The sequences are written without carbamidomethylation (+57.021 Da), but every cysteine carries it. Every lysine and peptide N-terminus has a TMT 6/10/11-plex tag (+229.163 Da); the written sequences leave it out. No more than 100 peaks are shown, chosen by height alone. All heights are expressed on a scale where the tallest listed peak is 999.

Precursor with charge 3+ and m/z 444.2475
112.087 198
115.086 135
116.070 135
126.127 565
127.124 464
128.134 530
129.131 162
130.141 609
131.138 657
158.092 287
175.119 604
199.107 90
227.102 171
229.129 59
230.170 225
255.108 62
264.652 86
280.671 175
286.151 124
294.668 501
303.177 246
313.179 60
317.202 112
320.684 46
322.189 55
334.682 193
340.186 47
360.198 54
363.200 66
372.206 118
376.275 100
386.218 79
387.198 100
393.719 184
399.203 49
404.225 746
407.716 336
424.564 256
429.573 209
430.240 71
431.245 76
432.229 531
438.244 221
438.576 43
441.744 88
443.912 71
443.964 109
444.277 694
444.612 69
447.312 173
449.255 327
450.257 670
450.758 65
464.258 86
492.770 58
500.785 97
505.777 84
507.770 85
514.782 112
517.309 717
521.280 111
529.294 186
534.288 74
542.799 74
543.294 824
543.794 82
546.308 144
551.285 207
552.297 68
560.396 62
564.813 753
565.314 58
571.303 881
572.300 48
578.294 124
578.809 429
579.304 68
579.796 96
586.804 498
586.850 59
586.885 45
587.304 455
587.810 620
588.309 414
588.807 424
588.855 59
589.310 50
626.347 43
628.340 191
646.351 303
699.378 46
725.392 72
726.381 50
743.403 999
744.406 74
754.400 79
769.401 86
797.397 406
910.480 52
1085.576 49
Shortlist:
  SDRPELTGAR (high, 99%)
PTMs: only the fixed ones
Molecular formula: C52[13C]4H96N17[15N]O19
Theoretical neutral mass: 1329.7204 Da
Mass error: +0.2 ppm
Explained intensity: 64%
Bond coverage: 9 of 9
Protein: Electron transfer flavoprotein subunit alpha, mitochondrial (ETFA, A0ABI7Y222)
Neutral mass: 1329.721 Da
Labelled peaks: 112.087 (immonium R-NH3), 126.127 (tag reporter), 127.124 (tag reporter), 128.134 (tag reporter), 129.131 (tag reporter), 130.141 (tag reporter), 131.138 (tag reporter), 158.092 (y1-NH3), 175.119 (y1), 199.107 (int. PE-CO), 227.102 (int. PE), 229.129 (y2-NH3), 230.170 (whole tag), 286.151 (y3-NH3), 294.668 (b3++), 303.177 (y3), 317.202 (b1), 334.682 (b4-NH3++), 340.186 (int. PEL), 363.200 (y7-H2O++), 372.206 (y7++), 386.218 (y4-H2O), 387.198 (y4-NH3), 399.203 (b5-NH3++), 404.225 (y4), 407.716 (b5++), 432.229 (b2), 438.244 (precursor-H2O+++), 438.576 (precursor-H2O+++ isotope), 441.744 (y8-NH3++), 450.257 (y8++), 450.758 (y8++ isotope), 464.258 (b6++), 505.777 (b7-H2O++), 507.770 (y9++), 514.782 (b7++), 517.309 (y5), 534.288 (b8-H2O++), 543.294 (b8++), 543.794 (b8++ isotope), 571.303 (b3-NH3), 578.809 (b9++), 628.340 (y6-H2O), 646.351 (y6), 725.392 (y7-H2O), 726.381 (y7-NH3), 743.403 (y7), 744.406 (y7 isotope), 797.397 (b5-NH3), 910.480 (b6-NH3), 1085.576 (b8)

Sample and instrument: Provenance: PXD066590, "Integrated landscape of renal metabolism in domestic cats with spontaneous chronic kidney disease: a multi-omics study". The sample analysed here came from Felis catus. Sample details: material: kidney cortex. Proteins were cut into peptides with trypsin. Acquisition was done on Orbitrap Fusion Lumos.